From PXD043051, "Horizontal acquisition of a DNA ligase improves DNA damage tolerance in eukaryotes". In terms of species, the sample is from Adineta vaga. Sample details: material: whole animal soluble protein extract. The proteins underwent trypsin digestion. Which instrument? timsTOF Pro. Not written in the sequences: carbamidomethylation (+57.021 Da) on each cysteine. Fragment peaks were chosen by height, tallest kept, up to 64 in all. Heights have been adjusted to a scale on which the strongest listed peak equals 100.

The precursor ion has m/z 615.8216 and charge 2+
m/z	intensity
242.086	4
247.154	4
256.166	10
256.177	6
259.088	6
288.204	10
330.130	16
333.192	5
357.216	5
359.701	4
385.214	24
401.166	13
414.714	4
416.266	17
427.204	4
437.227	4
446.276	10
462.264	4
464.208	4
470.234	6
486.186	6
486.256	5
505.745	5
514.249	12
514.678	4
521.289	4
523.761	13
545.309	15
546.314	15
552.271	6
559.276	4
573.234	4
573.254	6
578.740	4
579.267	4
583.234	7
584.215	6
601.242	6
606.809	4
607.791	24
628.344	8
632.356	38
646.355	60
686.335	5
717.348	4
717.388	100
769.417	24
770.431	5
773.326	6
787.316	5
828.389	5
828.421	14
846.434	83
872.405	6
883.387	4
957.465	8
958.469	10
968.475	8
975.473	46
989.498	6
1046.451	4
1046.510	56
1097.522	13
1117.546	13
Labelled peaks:
m/z 288.204: y2 +LR
m/z 416.266: y3 +Q
m/z 545.309: y4 +E
m/z 646.355: y5 +T
m/z 717.388: y6 +A
m/z 846.434: y7 +E
m/z 975.473: y8 +E
m/z 1046.510: y9 +A
m/z 523.761: y9^2
m/z 1117.546: y10 +A
m/z 559.276: y10^2
m/z 256.166: b3 +LAA
m/z 385.214: b4 +E
m/z 514.249: b5 +E
m/z 686.335: b7 +AT
m/z 628.344: y5-H2O
m/z 828.421: y7-H2O
m/z 414.714: y7-H2O^2
m/z 957.465: y8-H2O
m/z 357.216: a4
m/z 486.256: a5
m/z 606.809: prec-H2O^2
m/z 330.130: internal-AEE
m/z 401.166: internal-AAEE
m/z 958.469: y8-H2O iso1
Peptide matches: {"LAAEEATEQLR": "secure"}
Modified residues: none
Molecular formula: C51H87N15O20
Mass error: +2.8 ppm
Matched intensity: 66%
Neutral mass: 1229.629 Da
Looks chimeric with: ENGYHWITGR/2 at m/z 616.79, with y4 446.276, b5 601.242, y5 632.356, y6 769.417, b6 787.316, y8 989.498